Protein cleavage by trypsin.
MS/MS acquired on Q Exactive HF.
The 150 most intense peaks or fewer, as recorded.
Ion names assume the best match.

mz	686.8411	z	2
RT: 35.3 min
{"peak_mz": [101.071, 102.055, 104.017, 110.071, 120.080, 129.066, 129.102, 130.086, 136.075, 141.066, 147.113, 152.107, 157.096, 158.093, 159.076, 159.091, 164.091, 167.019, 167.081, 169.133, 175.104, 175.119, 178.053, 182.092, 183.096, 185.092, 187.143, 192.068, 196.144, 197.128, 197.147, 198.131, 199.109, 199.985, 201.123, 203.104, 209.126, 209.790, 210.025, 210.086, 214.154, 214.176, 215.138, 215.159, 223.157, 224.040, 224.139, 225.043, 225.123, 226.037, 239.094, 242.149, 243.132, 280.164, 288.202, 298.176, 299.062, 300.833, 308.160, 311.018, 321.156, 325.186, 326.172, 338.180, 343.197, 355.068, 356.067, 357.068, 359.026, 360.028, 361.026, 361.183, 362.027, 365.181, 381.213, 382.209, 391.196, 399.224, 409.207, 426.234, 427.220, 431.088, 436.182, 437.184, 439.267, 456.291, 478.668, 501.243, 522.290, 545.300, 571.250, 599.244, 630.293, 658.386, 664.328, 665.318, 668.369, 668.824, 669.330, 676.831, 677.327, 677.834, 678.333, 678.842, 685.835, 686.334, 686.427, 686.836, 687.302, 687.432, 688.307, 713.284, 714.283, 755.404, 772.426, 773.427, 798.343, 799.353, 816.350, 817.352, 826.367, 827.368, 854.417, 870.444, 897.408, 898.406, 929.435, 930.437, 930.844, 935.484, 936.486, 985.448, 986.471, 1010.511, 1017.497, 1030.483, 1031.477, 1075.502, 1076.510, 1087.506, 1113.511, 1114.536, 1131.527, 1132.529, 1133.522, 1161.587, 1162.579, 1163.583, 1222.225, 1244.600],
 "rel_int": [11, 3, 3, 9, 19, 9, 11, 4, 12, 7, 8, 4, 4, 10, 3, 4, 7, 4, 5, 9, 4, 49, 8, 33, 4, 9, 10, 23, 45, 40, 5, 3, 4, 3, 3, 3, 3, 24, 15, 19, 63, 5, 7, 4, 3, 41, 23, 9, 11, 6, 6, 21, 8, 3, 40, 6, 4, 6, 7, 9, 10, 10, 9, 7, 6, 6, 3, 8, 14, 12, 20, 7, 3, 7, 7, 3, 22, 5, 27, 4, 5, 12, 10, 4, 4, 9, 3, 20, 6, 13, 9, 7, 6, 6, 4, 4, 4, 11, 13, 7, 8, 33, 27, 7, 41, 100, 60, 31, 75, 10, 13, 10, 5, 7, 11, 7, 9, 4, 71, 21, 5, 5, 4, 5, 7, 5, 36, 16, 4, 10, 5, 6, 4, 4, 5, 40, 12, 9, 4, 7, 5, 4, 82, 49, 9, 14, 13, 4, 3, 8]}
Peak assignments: 101.071 is a1+, 102.055 is immonium E, 136.075 is immonium Y, 158.093 is y1-NH3+, 175.119 is y1+, 185.092 is TT-H2O internal, 187.143 is LT-CO internal, 197.128 is LT-H2O internal, 198.131 is LT-H2O internal isotope, 203.104 is TT internal, 214.154 is a2+, 215.138 is LT internal, 215.159 is a2+ isotope, 224.139 is b2-H2O+, 225.123 is b2-NH3+, 242.149 is b2+, 243.132 is LE internal, 321.156 is y2-NH3+, 325.186 is b3-H2O+, 326.172 is b3-NH3+, 338.180 is y2+, 343.197 is b3+, 426.234 is b4-H2O+, 427.220 is b4-NH3+, 501.243 is y3+, 630.293 is y4+, 677.834 is parent-H2O++, 678.333 is parent-H2O++ isotope, 686.836 is parent++, 798.343 is y6-H2O+, 799.353 is y6-H2O+ isotope, 816.350 is y6+, 817.352 is y6+ isotope, 854.417 is b8-H2O+, 929.435 is y7+, 930.437 is y7+ isotope, 1017.497 is b9-H2O+, 1030.483 is y8+, 1031.477 is y8+ isotope, 1113.511 is y9-H2O+, 1131.527 is y9+, 1132.529 is y9+ isotope, 1133.522 is y9+ 2nd isotope, 1244.600 is y10+
Best hit: QLTTLEGEYYR - 99%
Chemical formula: C61H93N15O21; Mass error: +0.4 ppm; Share of listed intensity explained: 41%; Backbone bonds with an ion: 9 of 10; Order not shown by the fragments: E6-G7